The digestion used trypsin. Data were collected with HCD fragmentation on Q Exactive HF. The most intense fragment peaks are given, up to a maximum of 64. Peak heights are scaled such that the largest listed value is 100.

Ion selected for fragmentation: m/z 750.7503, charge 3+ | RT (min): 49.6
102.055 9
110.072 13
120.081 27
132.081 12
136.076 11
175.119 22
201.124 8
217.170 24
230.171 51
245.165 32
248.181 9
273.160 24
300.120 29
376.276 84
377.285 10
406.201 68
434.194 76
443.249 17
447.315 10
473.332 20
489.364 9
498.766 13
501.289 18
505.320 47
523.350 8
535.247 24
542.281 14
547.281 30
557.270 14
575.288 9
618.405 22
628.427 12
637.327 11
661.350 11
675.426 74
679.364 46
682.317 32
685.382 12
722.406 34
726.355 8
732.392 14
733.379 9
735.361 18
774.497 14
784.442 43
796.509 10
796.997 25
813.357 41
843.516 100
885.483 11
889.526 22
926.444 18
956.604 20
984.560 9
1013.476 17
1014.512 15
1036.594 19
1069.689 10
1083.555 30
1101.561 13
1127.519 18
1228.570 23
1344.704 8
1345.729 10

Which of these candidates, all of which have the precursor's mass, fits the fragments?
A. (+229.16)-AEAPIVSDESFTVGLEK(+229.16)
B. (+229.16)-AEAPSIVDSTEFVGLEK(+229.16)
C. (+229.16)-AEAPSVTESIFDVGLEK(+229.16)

Choice C ((+229.16)-AEAPSVTESIFDVGLEK(+229.16)). Series b and y, matched ions: 6 for A, 7 for B and 13 for C.

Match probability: 0.99
Explained peaks: 102.055 [Imm-E]; 120.081 [Imm-F]; 230.171 [tag ion]; 376.276 [y(1)]; 501.289 [b(3)]; 505.320 [y(2)]; 618.405 [y(3)]; 675.426 [y(4)]; 685.382 [b(5)]; 774.497 [y(5)]; 784.442 [b(6)]; 885.483 [b(7)]; 889.526 [y(6)]; 1014.512 [b(8)]; 1036.594 [y(7)]; 1083.555 [b(9)-H2O]; 1101.561 [b(9)]